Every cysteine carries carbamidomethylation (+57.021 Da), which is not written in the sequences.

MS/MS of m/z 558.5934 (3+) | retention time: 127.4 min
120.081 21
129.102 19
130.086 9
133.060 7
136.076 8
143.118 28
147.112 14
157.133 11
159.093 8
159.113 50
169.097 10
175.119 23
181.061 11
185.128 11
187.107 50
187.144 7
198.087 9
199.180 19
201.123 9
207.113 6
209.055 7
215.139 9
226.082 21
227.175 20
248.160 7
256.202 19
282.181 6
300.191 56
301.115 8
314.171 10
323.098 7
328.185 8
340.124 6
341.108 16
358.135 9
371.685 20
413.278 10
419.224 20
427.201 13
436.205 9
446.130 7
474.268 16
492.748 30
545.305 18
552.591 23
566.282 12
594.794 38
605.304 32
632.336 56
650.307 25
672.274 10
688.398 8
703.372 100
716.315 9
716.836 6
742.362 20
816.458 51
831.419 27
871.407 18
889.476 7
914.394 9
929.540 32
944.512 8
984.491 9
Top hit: QNDQGFLEHWGNTK
How sure: 99%
Not ruled out: n/a
Modifications: none
Monoisotopic mass: 1672.7594 Da
Share of listed intensity explained: 36%
Bond coverage: 10 of 13
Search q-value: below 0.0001
Neutral mass: 1672.758 Da
Order not shown by the fragments: Q1-D3, G11-N12
Peak annotations: {"120.081": "imm(F)", "129.102": "y1-18", "130.086": "y1-17", "147.112": "y1", "159.093": "imm(W)", "226.082": "b2-17", "248.160": "y2", "301.115": "int. DQG", "340.124": "b3-18", "341.108": "b3-17", "358.135": "b3", "371.685": "y6^2+", "419.224": "y4", "427.201": "y7-18^2+", "436.205": "y7^2+", "492.748": "y8^2+", "552.591": "prec-18^3+", "566.282": "y9^2+", "594.794": "y10^2+", "605.304": "y5", "650.307": "y11-17^2+", "672.274": "b6-18", "742.362": "y6", "871.407": "y7", "914.394": "b8-18", "984.491": "y8"}
Likely also present: SVLLASAALDR, 2+, precursor 558.32. Ions: y1 175.119, b2 187.107, b3 300.191, b4 413.278, y4 474.268, y5 545.305, y6 632.336, y7 703.372, y8 816.458, y9 929.540

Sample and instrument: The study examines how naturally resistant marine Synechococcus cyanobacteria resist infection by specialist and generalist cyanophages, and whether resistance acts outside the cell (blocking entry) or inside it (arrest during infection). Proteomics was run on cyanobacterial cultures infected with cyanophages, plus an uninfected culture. The sample: organism: Synechococcus; treatment: cyanophage infection. The protease here was trypsin. Fragmentation by HCD; spectra measured on Q Exactive.